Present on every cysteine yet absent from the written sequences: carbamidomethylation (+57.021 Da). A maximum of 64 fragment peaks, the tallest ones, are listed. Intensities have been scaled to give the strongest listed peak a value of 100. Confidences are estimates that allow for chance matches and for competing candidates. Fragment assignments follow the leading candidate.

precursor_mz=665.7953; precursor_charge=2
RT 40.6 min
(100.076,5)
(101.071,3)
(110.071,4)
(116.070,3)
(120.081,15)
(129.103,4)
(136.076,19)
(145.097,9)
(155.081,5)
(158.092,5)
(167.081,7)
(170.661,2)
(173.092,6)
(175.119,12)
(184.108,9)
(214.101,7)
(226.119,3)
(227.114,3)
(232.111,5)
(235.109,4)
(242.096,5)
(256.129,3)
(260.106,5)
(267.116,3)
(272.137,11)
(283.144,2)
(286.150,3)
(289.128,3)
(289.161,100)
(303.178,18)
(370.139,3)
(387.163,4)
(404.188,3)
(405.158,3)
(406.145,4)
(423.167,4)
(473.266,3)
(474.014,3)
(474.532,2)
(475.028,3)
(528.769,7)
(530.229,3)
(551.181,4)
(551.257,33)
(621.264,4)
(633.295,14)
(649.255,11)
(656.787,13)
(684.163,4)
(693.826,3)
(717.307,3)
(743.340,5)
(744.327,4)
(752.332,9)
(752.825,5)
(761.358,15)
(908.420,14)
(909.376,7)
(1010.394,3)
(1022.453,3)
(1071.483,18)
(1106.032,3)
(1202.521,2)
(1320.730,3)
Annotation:
* 175.119 = y1
* 303.178 = y2
* 633.295 = y5
* 761.358 = y6
* 908.420 = y7
* 1071.483 = y8
* 1202.521 = y9
* 260.106 = b2
* 423.167 = b3
* 158.092 = y1-NH3
* 286.150 = y2-NH3
* 743.340 = y6-H2O
* 744.327 = y6-NH3
* 242.096 = b2-H2O
* 405.158 = b3-H2O
* 406.145 = b3-NH3
* 1010.394 = b8-H2O
* 101.071 = a1
* 232.111 = a2
* 656.787 = prec-H2O^2+
* 120.081 = F immonium
* 136.076 = Y immonium
Shortlist: {"QMYFQSQDQR": "secure, 99%"}
Calculated monoisotopic mass: 1329.5772 Da | Error: -0.9 ppm | Matched intensity: 38% | Bond coverage: 7 of 9 | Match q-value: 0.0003 | Protein: D-isomer specific 2-hydroxyacid dehydrogenase NAD-binding domain-containing protein (AXG93_163s1370, A0A176VCB6) | Protein positions: 443-452 | Species: Marchantia polymorpha | Measured neutral mass: 1329.576 Da

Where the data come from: The sample under study is from Marchantia polymorpha. Recorded for this sample: run type: fraction series; material: thallus with rhizoids; pooled conditions: Tak-1, Tak-2, Mpfer-1, Mpmri-1; extract: strong cation exchange fractionation; fraction: SCX fraction 6. The protease used was trypsin. Acquisition details: instrument Q Exactive Plus, fragmentation HCD.